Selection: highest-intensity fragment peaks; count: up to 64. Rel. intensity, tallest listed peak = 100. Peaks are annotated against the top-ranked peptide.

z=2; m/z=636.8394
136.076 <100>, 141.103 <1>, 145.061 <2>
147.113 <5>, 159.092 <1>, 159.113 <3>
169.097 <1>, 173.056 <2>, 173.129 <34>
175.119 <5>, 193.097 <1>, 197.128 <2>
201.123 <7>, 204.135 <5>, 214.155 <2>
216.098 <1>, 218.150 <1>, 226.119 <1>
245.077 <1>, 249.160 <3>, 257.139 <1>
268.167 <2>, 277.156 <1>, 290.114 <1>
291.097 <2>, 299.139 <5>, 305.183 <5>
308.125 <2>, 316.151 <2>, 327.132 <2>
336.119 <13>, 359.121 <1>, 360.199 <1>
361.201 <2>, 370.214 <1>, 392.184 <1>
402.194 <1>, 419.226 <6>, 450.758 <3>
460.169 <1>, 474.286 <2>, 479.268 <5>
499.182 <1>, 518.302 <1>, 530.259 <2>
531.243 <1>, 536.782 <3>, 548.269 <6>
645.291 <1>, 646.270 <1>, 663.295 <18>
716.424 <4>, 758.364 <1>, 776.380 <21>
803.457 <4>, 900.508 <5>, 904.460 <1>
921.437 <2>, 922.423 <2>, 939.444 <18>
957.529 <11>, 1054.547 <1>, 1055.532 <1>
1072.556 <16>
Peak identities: 175.12 y1; 361.20 y2; 474.29 y3; 716.42 y5; 803.46 y6; 900.51 y7; 450.76 y7++; 957.53 y8; 479.27 y8++; 1072.56 y9; 536.78 y9++; 201.12 b2; 316.15 b3; 1054.55 y9-H2O; 1055.53 y9-NH3; 173.13 a2; 159.09 imm. W
Match: TVDGPSGK(+57.02)LWR
Chance of being right: 75%

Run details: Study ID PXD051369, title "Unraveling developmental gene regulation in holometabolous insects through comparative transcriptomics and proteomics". Sample species: Bombyx mori. Conditions of this sample: material: whole animal; time: egg, freshly laid (white); stage: egg. Proteins were cut into peptides with trypsin. For these measurements the instrument was Orbitrap Exploris 480 and fragmentation was done by HCD.